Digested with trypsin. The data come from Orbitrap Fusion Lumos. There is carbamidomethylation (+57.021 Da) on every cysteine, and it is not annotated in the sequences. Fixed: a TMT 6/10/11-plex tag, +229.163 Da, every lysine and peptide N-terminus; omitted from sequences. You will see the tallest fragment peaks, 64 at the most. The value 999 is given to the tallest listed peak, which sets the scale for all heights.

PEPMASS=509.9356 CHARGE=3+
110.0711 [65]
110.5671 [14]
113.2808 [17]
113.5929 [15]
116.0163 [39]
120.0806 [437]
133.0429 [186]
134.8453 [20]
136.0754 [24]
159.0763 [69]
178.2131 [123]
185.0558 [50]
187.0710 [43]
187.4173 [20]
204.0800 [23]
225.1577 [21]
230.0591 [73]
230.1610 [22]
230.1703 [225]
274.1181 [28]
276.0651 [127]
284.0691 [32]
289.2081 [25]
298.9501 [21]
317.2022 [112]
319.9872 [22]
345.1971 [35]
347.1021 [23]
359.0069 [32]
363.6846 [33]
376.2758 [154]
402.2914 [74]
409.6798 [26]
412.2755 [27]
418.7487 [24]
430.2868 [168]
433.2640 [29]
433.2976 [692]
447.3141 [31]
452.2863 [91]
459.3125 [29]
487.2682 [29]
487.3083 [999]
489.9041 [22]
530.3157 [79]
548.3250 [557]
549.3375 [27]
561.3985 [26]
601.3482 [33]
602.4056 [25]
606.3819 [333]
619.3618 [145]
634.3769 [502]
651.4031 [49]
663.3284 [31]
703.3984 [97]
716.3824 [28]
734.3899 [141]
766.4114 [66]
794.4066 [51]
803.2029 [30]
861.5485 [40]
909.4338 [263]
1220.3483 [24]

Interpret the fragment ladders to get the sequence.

Precursor (3+) at m/z 509.9356: neutral mass 1526.785 Da.

In the y series, reading runs from the C-terminus and begins at water plus a proton (19.018):
y1 376.2758: +357.2580 = K(+229.16)
y2 433.2976: +57.0218 = G
y3 548.3250: +115.0274 = maybe D
y4 619.3618: +71.0368 = A
y5 734.3899: +115.0281 = D
From the last y ion to the intact peptide (MH+): 793.40 = unidentified residues

Starting from a proton (1.007), the b series reads from the N-terminus:
b1 317.2022: +316.1949 = S with the terminal +229.16
b2 430.2868: +113.0846 = L/I
b3 487.3083: +57.0215 = G
b4 634.3769: +147.0686 = F
b5 794.4066: +160.0297 = C(+57.02)
b6 909.4338: +115.0272 = D

The steps fix SLGFCDA<115.0274>GK, where a mass stands for residues that they leave open. Any L could be I.

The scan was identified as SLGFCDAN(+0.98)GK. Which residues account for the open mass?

N(+0.98) weighs 115.027, for the gap of 115.0274.
Total: 1526.780 Da calculated, 1526.785 Da from the precursor.

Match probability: 99%
Explained peaks:
* 120.0806 = Imm-F
* 133.0429 = Imm-C(cam)
* 159.0763 = int DA-CO
* 187.0710 = int DA
* 230.1703 = tag ion
* 276.0651 = int CD
* 289.2081 = a1
* 317.2022 = b1
* 347.1021 = int CDA
* 376.2758 = y1
* 402.2914 = a2
* 412.2755 = b2-H2O
* 430.2868 = b2
* 433.2976 = y2
* 459.3125 = a3
* 487.3083 = b3
* 530.3157 = y3-H2O
* 548.3250 = y3
* 601.3482 = y4-H2O
* 606.3819 = a4
* 619.3618 = y4
* 634.3769 = b4
* 716.3824 = y5-H2O
* 734.3899 = y5
* 766.4114 = a5
* 794.4066 = b5
* 909.4338 = b6